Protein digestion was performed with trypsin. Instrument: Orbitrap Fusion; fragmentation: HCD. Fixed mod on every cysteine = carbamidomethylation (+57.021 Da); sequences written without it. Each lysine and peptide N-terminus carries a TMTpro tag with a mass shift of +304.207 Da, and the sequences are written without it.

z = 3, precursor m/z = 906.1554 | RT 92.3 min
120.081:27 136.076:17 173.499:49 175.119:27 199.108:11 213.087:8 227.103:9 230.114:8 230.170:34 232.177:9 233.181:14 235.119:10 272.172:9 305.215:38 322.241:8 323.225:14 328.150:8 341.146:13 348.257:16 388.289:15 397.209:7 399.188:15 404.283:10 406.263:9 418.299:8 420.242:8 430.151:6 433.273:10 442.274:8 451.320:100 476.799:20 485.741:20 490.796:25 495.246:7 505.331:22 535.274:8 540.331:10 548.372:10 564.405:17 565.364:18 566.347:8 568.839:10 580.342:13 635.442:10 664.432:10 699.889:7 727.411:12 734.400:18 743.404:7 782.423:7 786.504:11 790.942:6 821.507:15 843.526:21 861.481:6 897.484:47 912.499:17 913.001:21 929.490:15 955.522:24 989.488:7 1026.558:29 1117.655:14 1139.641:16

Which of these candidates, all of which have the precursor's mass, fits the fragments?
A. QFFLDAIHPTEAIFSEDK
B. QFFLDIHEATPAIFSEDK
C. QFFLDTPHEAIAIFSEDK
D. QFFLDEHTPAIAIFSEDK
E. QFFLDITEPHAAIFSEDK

Candidate A: QFFLDAIHPTEAIFSEDK. Per candidate, the matched b and y ions number 10 for A, 8 for B, 8 for C, 8 for D and 8 for E.

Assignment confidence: near certain
Peak annotations: {"451.32": "y1 +K", "566.35": "y2 +D", "782.42": "y4 +SE", "929.49": "y5 +F", "433.27": "b1 +Q", "580.34": "b2 +F", "727.41": "b3 +F", "955.52": "b5 +LD", "1026.56": "b6 +A", "1139.64": "b7 +I", "328.15": "int PTE", "399.19": "int PTEA", "120.08": "imm. F", "305.22": "tag ion"}